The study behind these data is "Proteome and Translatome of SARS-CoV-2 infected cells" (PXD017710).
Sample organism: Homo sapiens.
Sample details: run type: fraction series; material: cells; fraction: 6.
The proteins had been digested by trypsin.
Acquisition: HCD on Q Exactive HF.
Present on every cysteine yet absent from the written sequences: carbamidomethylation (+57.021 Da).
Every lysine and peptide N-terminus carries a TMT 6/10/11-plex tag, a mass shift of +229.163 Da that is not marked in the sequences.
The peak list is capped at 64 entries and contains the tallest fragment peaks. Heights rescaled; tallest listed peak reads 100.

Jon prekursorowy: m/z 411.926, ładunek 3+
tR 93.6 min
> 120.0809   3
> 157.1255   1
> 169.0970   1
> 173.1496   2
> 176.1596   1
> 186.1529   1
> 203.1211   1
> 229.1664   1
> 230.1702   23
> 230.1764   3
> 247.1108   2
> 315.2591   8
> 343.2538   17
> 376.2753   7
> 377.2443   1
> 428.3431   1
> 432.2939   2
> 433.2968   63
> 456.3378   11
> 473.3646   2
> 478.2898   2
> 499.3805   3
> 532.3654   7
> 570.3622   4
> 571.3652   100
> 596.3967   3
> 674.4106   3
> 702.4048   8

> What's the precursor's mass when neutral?
Applying (m/z − 1.00728) × 3 yields 1232.756 Da.

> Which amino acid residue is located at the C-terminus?
Lysine, i.e. K.

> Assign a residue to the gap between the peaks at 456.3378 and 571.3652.
Gap: 115.0274 | Match: aspartate (D) | Residue mass: 115.0269

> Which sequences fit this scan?
LLDMVGK (0.99)

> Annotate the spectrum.
376.28 [y1], 433.30 [y2], 532.37 [y3], 343.25 [b1], 456.34 [b2], 571.37 [b3], 702.40 [b4], 315.26 [a1], 428.34 [a2], 674.41 [a4], 230.17 [tag ion]

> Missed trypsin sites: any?
No.

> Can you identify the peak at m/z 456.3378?
The peak at m/z 456.3378 comes from b2, that is, the first 2 residues (LL), charge 1+.

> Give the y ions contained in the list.
y1, y2 and y3.